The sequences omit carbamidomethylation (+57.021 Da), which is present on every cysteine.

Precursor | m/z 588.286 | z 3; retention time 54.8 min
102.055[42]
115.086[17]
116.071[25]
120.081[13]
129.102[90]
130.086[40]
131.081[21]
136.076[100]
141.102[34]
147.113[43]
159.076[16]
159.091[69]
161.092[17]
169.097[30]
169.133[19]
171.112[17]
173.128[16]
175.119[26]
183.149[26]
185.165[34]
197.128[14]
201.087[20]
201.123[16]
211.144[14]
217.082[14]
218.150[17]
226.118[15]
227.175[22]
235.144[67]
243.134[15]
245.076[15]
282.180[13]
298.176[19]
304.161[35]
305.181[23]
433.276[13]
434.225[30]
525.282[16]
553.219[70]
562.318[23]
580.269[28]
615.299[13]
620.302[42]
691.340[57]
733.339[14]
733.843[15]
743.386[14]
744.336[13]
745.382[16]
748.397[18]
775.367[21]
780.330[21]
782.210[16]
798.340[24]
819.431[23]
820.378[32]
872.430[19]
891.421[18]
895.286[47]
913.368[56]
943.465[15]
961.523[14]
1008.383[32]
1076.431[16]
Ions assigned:
mz,ion
147.113,y1
218.150,y2
305.181,y3
434.225,y4
620.302,y5
691.340,y6
820.378,y7
891.421,y8
743.386,b7
872.430,b8
943.465,b9
129.102,y1-H2O
130.086,y1-NH3
201.123,y2-NH3
298.176,int TPV
102.055,immonium E
159.091,immonium W
Proposed peptide: KTPVTTDEAEAWESAK - 0.99
Modified residues: none
Elemental formula: C76H119N19O29
Calculated mass: 1761.8421 Da
Bond coverage: 9 of 15
Protein match: Protein TAB2 homolog, chloroplastic (ATAB2, Q9SFB3)
Precursor neutral mass: 1761.836 Da
Stretches of unproven order: K1-D7

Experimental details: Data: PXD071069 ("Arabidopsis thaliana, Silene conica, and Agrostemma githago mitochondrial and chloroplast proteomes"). Experimental condition: organism: Arabidopsis thaliana; strain: Col-0; material: purified chloroplasts from rosette leaves; time: about 9 weeks after sowing; medium: potting mix, short day (10 h light); extract: PreOmics iST lysis, S-trap tryptic digest. The proteins were cleaved with trypsin. Instrument: Q Exactive HF; fragmentation: HCD.